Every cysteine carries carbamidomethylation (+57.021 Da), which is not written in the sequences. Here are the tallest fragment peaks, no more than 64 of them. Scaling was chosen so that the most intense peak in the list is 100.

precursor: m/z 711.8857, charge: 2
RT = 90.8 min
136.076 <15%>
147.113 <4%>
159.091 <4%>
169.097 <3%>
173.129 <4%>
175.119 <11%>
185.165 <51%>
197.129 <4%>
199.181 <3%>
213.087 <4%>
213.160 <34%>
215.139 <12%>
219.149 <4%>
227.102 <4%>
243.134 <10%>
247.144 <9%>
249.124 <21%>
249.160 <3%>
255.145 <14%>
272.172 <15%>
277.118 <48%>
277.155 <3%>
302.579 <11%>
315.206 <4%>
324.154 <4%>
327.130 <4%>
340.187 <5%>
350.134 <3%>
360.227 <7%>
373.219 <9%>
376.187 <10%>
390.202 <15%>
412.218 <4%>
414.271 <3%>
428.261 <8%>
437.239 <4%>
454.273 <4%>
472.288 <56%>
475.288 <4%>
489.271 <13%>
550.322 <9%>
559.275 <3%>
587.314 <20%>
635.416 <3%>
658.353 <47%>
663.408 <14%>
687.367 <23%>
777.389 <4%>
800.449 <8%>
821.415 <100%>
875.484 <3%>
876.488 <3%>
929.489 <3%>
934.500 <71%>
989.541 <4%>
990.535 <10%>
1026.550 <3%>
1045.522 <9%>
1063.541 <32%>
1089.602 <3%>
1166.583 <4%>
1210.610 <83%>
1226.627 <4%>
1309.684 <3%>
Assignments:
mz,ion
175.119,y1
272.172,y2
373.219,y3
472.288,y4
587.314,y5
658.353,y6
821.415,y7
934.500,y8
1063.541,y9
1210.610,y10
1309.684,y11
213.160,b2
360.227,b3
489.271,b4
255.145,y2-NH3
454.273,y4-H2O
1045.522,y9-H2O
185.165,a2
219.149,int(VF-CO)
247.144,int(VF)
249.124,int(FE-CO)
249.160,int(LY-CO)
277.118,int(FE)
277.155,int(LY)
350.134,int(YAD)
376.187,int(VFE)
390.202,int(FEL)
136.076,Imm-Y
Peptide matches:
#1 IVFELYADVTPR (0.99)
Mods: none
Formula: C67H103N15O19
Calculated monoisotopic mass: 1421.7555 Da
Error: +1.0 ppm
Explained intensity: 77%
Observed mass: 1421.757 Da
Probably co-isolated: EIPPELILPDNVLPDKAEK (3+, m/z 710.73): y1 147.113, b2 243.134, b3 340.187, b4 437.239, y4 475.288, y6 687.367, y7 800.449

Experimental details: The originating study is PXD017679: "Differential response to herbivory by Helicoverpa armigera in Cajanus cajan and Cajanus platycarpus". Derived from Cajanus cajan. Conditions of this sample: material: leaf. Enzyme: trypsin. Data were collected on Q Exactive HF.